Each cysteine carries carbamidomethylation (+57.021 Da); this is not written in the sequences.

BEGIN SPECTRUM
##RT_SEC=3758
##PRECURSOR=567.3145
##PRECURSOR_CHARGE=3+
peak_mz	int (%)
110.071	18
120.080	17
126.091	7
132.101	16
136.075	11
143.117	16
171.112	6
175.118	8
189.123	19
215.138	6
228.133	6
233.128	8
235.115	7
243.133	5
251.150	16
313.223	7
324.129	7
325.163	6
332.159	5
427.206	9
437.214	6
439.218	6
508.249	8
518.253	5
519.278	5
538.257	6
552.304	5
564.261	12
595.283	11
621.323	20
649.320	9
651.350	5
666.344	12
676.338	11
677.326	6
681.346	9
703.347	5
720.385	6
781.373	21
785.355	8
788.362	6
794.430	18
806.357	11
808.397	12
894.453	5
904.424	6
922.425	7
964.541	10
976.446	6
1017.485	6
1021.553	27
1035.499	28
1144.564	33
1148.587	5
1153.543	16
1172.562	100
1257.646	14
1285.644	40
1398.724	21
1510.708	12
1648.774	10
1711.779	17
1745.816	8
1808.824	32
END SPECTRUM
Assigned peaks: 1172.56 b10+ | 1285.64 b11+ | 1144.56 a10+ | 1035.50 b9+ | 1398.72 b12+ | 621.32 a5+ | 189.12 y2+ | 110.07 H immonium | 120.08 F immonium | 251.15 b2+ | 132.10 y1+ | 1257.65 a11+ | 649.32 b5+ | 1017.49 b9-H2O+ | 325.16 b5++ | 171.11 y2-H2O+ | 518.25 b9++
Putative IDs:
1. LHHNFVGTEHILLGL (99%)
Mods: none | Chemical formula: C79H122N22O20 | Theoretical neutral mass: 1698.9206 Da | Error: +0.6 ppm | Intensity explained: 45% | Cleavages seen: 8 of 14 | Taxon: Staphylococcus aureus | Neutral mass: 1698.922 Da | Termini: one end was not made by the enzyme

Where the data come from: organism=Staphylococcus aureus. Proteins were subjected to digestion with trypsin. For these measurements the instrument was Orbitrap Fusion Lumos.